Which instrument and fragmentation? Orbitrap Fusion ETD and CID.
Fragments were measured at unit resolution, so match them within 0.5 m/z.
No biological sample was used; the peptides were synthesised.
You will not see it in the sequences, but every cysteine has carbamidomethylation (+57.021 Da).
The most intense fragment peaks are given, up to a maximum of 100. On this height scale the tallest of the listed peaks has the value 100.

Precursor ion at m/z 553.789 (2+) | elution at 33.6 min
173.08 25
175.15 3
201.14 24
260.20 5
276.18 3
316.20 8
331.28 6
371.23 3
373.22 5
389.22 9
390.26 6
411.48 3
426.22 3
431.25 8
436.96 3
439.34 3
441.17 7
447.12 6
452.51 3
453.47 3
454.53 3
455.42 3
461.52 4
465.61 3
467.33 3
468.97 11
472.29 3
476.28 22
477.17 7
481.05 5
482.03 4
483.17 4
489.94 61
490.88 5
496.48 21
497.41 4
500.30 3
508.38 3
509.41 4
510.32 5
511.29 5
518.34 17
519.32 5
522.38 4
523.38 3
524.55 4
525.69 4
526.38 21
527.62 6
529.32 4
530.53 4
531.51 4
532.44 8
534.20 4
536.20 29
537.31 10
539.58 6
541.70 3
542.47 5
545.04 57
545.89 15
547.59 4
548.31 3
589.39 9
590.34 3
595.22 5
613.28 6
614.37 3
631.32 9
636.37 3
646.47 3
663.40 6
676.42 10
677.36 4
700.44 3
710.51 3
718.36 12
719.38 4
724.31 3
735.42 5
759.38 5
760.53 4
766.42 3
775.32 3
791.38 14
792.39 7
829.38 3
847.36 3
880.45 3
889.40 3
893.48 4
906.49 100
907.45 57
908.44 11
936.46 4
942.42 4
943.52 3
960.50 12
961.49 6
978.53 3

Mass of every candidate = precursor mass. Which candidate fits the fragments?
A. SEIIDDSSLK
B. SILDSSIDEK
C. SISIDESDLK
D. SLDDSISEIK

Selected: D, SLDDSISEIK. b and y ions matched to peaks: 6 for A, 6 for B, 7 for C and 17 for D.

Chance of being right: 0.99
Fragment ions: a2 at 173.08, b2 at 201.14, y2 at 260.20, b3 at 316.20, y3-H2O at 371.23, y3 at 389.22, b4 at 431.25, y4 at 476.28, y4+i at 477.17, b5-H2O at 500.30, b5 at 518.34, b5+i at 519.32, parent-H2O(2+) at 545.04, y5 at 589.39, y5+i at 590.34, b6-H2O at 613.28, b6-H2O+i at 614.37, b6 at 631.32, y6 at 676.42, y6+i at 677.36, b7-H2O at 700.44, b7 at 718.36, b7+i at 719.38, y7 at 791.38, y7+i at 792.39, b8-H2O at 829.38, b8 at 847.36, y8-NH3 at 889.40, y8 at 906.49, y8+i at 907.45, b9 at 960.50, b9+i at 961.49